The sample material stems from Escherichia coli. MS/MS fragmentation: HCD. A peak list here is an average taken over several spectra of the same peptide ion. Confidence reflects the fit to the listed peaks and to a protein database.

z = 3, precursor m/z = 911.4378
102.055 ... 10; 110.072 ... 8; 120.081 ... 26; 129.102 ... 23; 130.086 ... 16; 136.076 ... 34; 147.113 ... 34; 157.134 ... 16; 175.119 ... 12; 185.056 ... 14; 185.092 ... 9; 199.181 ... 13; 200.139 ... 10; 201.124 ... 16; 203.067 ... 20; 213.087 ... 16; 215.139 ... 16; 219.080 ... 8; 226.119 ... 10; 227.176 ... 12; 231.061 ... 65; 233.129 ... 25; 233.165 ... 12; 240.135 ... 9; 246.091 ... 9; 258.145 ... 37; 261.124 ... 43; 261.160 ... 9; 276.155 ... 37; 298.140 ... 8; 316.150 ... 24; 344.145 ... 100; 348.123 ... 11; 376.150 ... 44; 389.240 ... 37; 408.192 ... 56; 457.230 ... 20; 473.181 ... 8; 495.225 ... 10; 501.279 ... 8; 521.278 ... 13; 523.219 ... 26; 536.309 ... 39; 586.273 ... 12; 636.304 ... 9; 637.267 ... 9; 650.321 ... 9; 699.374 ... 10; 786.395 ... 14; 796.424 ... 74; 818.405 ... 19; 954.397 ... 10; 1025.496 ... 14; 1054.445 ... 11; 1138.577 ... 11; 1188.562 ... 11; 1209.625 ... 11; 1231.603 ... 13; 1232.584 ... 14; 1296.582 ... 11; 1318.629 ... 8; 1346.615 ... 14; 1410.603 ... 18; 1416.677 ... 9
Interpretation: DDLLEVAM[Oxidation]ELENIALNDPYFIEK with a sodium ion in place of a proton (+21.982 Da); the site is not settled (99%)
Protein's organism: Escherichia coli
Identified fragments:
102.055 ... 10 Imm-E; 110.072 ... 8 unknown; 120.081 ... 26 Imm-F; 129.102 ... 23 y1-H2O; 130.086 ... 16 y1-NH3; 136.076 ... 34 Imm-Y; 147.113 ... 34 y1; 157.134 ... 16 unknown; 175.119 ... 12 unknown; 185.056 ... 14 unknown; 185.092 ... 9 int DP-CO; 199.181 ... 13 int LL-CO; 200.139 ... 10 unknown; 201.124 ... 16 unknown; 203.067 ... 20 a2; 213.087 ... 16 int DP; 215.139 ... 16 unknown; 219.080 ... 8 int AM[Oxidation]; 226.119 ... 10 unknown; 227.176 ... 12 int LL; 231.061 ... 65 b2; 233.129 ... 25 int PY-CO; 233.165 ... 12 int FI-CO; 240.135 ... 9 unknown; 246.091 ... 9 unknown; 258.145 ... 37 y2-H2O; 261.124 ... 43 int PY; 261.160 ... 9 int FI; 276.155 ... 37 y2; 298.140 ... 8 unknown; 316.150 ... 24 a3; 344.145 ... 100 b3; 348.123 ... 11 unknown; 376.150 ... 44 int DPY; 389.240 ... 37 y3; 408.192 ... 56 int PYF; 457.230 ... 20 b4; 473.181 ... 8 unknown; 495.225 ... 10 unknown; 501.279 ... 8 unknown; 521.278 ... 13 int PYFI; 523.219 ... 26 int DPYF; 536.309 ... 39 y4; 586.273 ... 12 b5; 636.304 ... 9 unknown; 637.267 ... 9 unknown; 650.321 ... 9 int PYFIE; 699.374 ... 10 y5; 786.395 ... 14 unknown; 796.424 ... 74 y6; 818.405 ... 19 unknown; 954.397 ... 10 unknown; 1025.496 ... 14 y8; 1054.445 ... 11 b9; 1138.577 ... 11 y9; 1188.562 ... 11 unknown; 1209.625 ... 11 y10; 1231.603 ... 13 unknown; 1232.584 ... 14 unknown; 1296.582 ... 11 unknown; 1318.629 ... 8 unknown; 1346.615 ... 14 b12-CH4SO; 1410.603 ... 18 b12; 1416.677 ... 9 unknown